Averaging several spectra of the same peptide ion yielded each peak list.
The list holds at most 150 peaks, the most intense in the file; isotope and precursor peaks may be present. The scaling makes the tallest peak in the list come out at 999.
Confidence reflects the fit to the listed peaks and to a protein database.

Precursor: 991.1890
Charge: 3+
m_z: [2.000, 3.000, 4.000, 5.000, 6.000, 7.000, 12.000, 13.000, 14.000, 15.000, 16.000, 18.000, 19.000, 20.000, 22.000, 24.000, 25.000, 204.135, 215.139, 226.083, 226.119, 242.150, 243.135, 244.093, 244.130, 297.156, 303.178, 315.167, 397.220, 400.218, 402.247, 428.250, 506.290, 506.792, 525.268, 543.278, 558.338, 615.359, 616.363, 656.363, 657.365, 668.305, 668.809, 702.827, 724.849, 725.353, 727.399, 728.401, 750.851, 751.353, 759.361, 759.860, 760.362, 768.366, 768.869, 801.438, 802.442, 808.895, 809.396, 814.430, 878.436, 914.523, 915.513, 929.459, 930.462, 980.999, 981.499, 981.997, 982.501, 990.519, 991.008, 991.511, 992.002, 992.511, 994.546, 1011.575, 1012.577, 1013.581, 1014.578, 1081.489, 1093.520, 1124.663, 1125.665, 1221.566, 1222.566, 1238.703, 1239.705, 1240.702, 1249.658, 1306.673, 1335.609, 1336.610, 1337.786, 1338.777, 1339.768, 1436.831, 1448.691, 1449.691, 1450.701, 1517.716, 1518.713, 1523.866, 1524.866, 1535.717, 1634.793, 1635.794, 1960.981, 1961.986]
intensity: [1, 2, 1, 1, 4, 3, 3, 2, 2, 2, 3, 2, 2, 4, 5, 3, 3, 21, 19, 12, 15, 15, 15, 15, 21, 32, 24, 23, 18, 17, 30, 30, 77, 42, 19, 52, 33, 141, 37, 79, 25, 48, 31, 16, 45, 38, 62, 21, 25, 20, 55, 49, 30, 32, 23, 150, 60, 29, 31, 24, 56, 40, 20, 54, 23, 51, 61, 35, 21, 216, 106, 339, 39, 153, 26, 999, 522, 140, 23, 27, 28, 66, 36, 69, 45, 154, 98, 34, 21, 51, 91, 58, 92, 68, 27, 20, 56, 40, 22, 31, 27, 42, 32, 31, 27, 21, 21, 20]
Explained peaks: 303.178 (y2), 402.247 (y3), 558.338 (y5), 615.359 (y6), 801.438 (y7), 914.523 (y8), 1011.575 (y9), 506.290 (y9++), 1124.663 (y10), 1238.703 (y11), 1436.831 (y13), 1523.866 (y14), 244.130 (b2), 315.167 (b3), 428.250 (b4), 543.278 (b5), 656.363 (b6), 727.399 (b7), 814.430 (b8), 929.459 (b9), 1221.566 (b11), 1335.609 (b12), 668.305 (b12++), 1448.691 (b13), 724.849 (b13++), 1535.717 (b14), 768.366 (b14++), 1634.793 (b15), 1960.981 (b18), 980.999 (b18++), 994.546 (y9-NH3), 226.119 (b2-H2O), 297.156 (b3-H2O), 525.268 (b5-H2O), 1517.716 (b14-H2O), 759.361 (b14-H2O++), 808.895 (b15-H2O++), 226.083 (int EN-H2O), 244.093 (int EN), 397.220 (int PLW), 400.218 (int SVVN), 506.792 (y9++ isotope), 616.363 (y6 isotope), 657.365 (b6 isotope), 668.809 (b12++ isotope), 725.353 (b13++ isotope), 728.401 (b7 isotope), 759.860 (b14-H2O++ isotope), 760.362 (b14-H2O++ 2nd isotope), 768.869 (b14++ isotope), 802.442 (y7 isotope), 809.396 (b15-H2O++ isotope), 915.513 (y8 isotope), 930.462 (b9 isotope), 981.499 (b18++ isotope), 981.997 (b18++ 2nd isotope), 982.501 (b18++ 3rd isotope), 1012.577 (y9 isotope), 1013.581 (y9 2nd isotope), 1014.578 (y9 3rd isotope), 1125.665 (y10 isotope), 1222.566 (b11 isotope), 1239.705 (y11 isotope), 1240.702 (y11 2nd isotope), 1336.610 (b12 isotope), 1449.691 (b13 isotope), 1450.701 (b13 2nd isotope), 1518.713 (b14-H2O isotope), 1524.866 (y14 isotope), 1635.794 (b15 isotope), 1961.986 (b18 isotope)
Peptide candidates:
#1 KDALDIASDYENISVVNIPLWGGVVQR, very high
Explained intensity: 76%
Bonds covered: 22 of 26
From protein: Beta-1,6-galactofuranosyltransferase WbbI (wbbI, P37749)
Organism: Escherichia coli
Order not fixed by the main ion series: K1-D2, Y10-E11, G23-V24, Q26-R27

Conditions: In terms of species, the sample is from Escherichia coli. Fragmented using HCD.